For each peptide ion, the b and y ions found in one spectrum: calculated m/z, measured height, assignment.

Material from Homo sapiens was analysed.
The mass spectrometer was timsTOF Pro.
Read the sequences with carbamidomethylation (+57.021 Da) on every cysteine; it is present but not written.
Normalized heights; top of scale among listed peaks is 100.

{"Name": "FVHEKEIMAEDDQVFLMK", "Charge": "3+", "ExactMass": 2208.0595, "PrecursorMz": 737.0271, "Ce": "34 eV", "masses": [384.203,507.758,513.246,538.306,543.276,607.797,637.374,641.341,663.807,665.311,770.383,836.388,848.918,880.460,883.467,913.439,966.464,995.487,1014.508,1085.545,1124.529,1195.566,1326.607], "heights": [49,61,42,92,100,91,53,27,96,92,30,58,52,69,45,37,73,23,65,49,30,56,24], "assignment": ["b(3)+","b(8)++","b(4)+","y(4)+","b(9)++","b(10)++","y(5)+","b(5)+","y(11)++","b(11)++","b(6)+","b(14)++","y(14)++","y(7)+","b(7)+","y(15)++","b(16)++","y(8)+","b(8)+","b(9)+","y(9)+","y(10)+","y(11)+"]}

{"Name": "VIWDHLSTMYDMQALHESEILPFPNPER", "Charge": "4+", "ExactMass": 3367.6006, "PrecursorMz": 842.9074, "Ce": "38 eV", "masses": [401.214,428.719,485.261,612.310,759.378,856.431,1144.012,1200.554,1259.591,1361.620], "heights": [65,58,70,66,37,100,89,69,40,36], "assignment": ["y(3)+","y(7)++","y(8)++","y(5)+","y(6)+","y(7)+","b(19)++","b(20)++","y(21)++","b(11)+"]}

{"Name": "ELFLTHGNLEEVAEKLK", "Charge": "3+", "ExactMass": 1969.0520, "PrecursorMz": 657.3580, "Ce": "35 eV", "masses": [260.197,388.292,390.202,456.732,517.334,588.372,683.870,687.440,734.394,790.936,816.483,864.470,912.457,912.481,945.525,1058.609,1154.584,1229.674], "heights": [62,66,89,68,19,79,52,100,56,62,45,67,10,58,75,32,58,53], "assignment": ["y(2)+","y(3)+","b(3)+","b(8)++","y(4)+","y(5)+","y(12)++","y(6)+","y(13)++","y(14)++","y(7)+","y(15)++","b(8)+","b(16)++","y(8)+","y(9)+","b(10)+","y(11)+"]}

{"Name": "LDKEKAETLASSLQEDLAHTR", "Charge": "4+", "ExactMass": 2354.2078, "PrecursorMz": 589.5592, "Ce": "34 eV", "masses": [276.167,356.690,407.719,413.226,458.243,484.263,486.256,541.783,597.347,614.351,685.388,712.374,720.876,814.430,841.416,915.478,969.475,1028.562,1082.559,1099.599,1169.591], "heights": [75,87,95,96,76,33,45,54,100,18,42,47,85,72,29,41,38,14,8,7,79], "assignment": ["y(2)+","y(6)++","b(7)++","y(3)+","b(8)++","y(4)+","b(4)+","y(9)++","y(5)+","b(5)+","b(6)+","y(6)+","y(13)++","b(7)+","y(7)+","b(8)+","y(8)+","b(9)+","y(9)+","b(10)+","y(10)+"]}

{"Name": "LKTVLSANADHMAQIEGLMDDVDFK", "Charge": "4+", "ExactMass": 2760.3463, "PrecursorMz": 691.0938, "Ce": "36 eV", "masses": [294.181,435.189,442.302,623.304,642.419,676.853,738.330,740.882,797.424,869.371,890.457,898.536,1012.519,1013.563,1039.476], "heights": [33,45,100,18,67,21,34,90,56,35,36,22,31,18,42], "assignment": ["y(2)+","y(7)++","b(4)+","y(5)+","b(6)+","b(13)++","y(6)+","b(14)++","b(15)++","y(7)+","b(17)++","b(9)+","b(19)++","b(10)+","y(9)+"]}

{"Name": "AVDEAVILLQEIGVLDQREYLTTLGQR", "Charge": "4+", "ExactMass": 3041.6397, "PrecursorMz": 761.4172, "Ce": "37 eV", "masses": [286.140,415.182,486.219,574.331,585.288,618.838,682.868,698.372,740.381,796.923,811.456,874.968,924.540,931.510,996.031,1060.061,1116.603,1181.641], "heights": [37,75,57,29,62,79,100,75,81,54,19,69,25,77,35,65,68,21], "assignment": ["b(3)+","b(4)+","b(5)+","y(5)+","b(6)+","y(10)++","y(11)++","b(7)+","y(12)++","y(13)++","b(8)+","y(15)++","b(9)+","y(16)++","y(17)++","y(18)++","y(19)++","b(11)+"]}

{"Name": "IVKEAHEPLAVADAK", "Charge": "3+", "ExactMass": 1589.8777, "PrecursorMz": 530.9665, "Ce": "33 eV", "masses": [218.150,333.177,470.297,503.282,574.320,678.393,687.404,739.404,784.456,807.436,904.489,913.499], "heights": [100,88,42,78,71,49,89,67,49,43,54,46], "assignment": ["y(2)+","y(3)+","b(4)+","y(5)+","y(6)+","b(6)+","y(7)+","y(14)++","y(8)+","b(7)+","b(8)+","y(9)+"]}

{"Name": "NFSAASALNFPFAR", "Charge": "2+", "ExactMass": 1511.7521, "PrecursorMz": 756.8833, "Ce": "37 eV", "masses": [349.151,393.224,420.188,490.277,491.225,578.257,637.346,649.294,751.389,762.378,864.473,876.421,935.510,1022.542,1023.489,1093.579,1164.616,1251.648], "heights": [37,47,81,69,69,21,35,100,89,63,41,42,48,61,44,56,58,44], "assignment": ["b(3)+","y(3)+","b(4)+","y(4)+","b(5)+","b(6)+","y(5)+","b(7)+","y(6)+","b(8)+","y(7)+","b(9)+","y(8)+","y(9)+","b(10)+","y(10)+","y(11)+","y(12)+"]}

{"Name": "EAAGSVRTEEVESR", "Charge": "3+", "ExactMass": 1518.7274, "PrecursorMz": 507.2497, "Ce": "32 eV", "masses": [386.701,391.194,490.262,596.302,624.813,660.331,695.850,748.347,849.395,901.437,1005.496], "heights": [83,71,83,17,81,76,100,39,36,52,42], "assignment": ["b(8)++","y(3)+","y(4)+","y(10)++","y(11)++","y(12)++","y(13)++","y(6)+","y(7)+","b(9)+","y(8)+"]}

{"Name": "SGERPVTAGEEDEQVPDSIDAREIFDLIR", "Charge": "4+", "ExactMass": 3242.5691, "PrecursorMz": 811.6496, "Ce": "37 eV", "masses": [399.709,401.287,492.741,557.262,626.326,679.297,724.399,727.373,743.326,792.860,798.410,830.439,855.432,879.973,898.900,944.002,1066.037,1485.645,1584.714], "heights": [81,42,91,60,59,75,68,38,100,54,30,76,42,65,54,65,29,72,52], "assignment": ["b(8)++","y(3)+","b(10)++","b(11)++","b(6)+","b(13)++","y(12)++","b(7)+","b(14)++","b(15)++","b(8)+","y(14)++","b(9)+","y(15)++","b(17)++","y(16)++","y(18)++","b(14)+","b(15)+"]}

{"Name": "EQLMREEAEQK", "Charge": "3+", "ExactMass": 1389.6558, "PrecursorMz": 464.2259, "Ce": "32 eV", "masses": [445.222,502.233,510.743,567.285,733.336,987.456,1020.478,1116.499], "heights": [88,70,88,100,85,8,42,10], "assignment": ["y(7)++","b(4)+","y(8)++","y(9)++","y(6)+","b(8)+","y(8)+","b(9)+"]}

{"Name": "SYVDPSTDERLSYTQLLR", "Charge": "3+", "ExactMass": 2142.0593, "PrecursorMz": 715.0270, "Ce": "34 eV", "masses": [251.103,350.171,529.346,630.393,639.862,697.375,747.899,791.415,839.942,880.489,897.455,946.989], "heights": [62,66,40,15,77,60,52,57,63,31,100,44], "assignment": ["b(2)+","b(3)+","y(4)+","y(5)+","y(10)++","y(11)++","y(12)++","y(13)++","y(14)++","y(7)+","y(15)++","y(16)++"]}

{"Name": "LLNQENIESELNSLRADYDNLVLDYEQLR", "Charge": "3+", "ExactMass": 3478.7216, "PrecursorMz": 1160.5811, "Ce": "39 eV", "masses": [341.218,545.304,598.320,631.841,708.367,823.394,825.446,877.458,936.479,954.489,970.490,1035.547,1155.590,1166.556,1220.111,1272.632,1328.148,1441.712], "heights": [100,56,45,10,55,45,79,79,37,33,95,72,85,100,61,49,94,51], "assignment": ["b(3)+","y(4)+","b(5)+","y(10)++","y(5)+","y(6)+","b(7)+","b(15)++","y(7)+","b(8)+","b(17)++","y(8)+","y(19)++","b(20)++","y(20)++","b(22)++","y(22)++","y(24)++"]}

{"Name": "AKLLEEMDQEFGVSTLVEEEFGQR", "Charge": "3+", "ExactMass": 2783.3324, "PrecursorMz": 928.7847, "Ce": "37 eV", "masses": [360.199,426.307,507.267,555.350,594.284,636.310,647.817,667.818,696.329,725.862,745.863,765.353,789.379,815.433,839.903,894.395,896.445,930.460,993.464,1010.501,1058.519,1075.022,1106.548,1187.561,1207.595,1294.627,1391.651], "heights": [51,71,89,100,62,85,70,84,84,97,58,67,68,35,87,70,82,34,55,66,27,75,67,38,40,62,46], "assignment": ["y(3)+","b(4)+","y(4)+","b(5)+","b(10)++","y(5)+","y(11)++","b(11)++","b(12)++","y(13)++","b(13)++","y(6)+","b(14)++","b(7)+","b(15)++","y(7)+","b(16)++","b(8)+","y(8)+","b(18)++","b(9)+","b(19)++","y(9)+","b(10)+","y(10)+","y(11)+","b(12)+"]}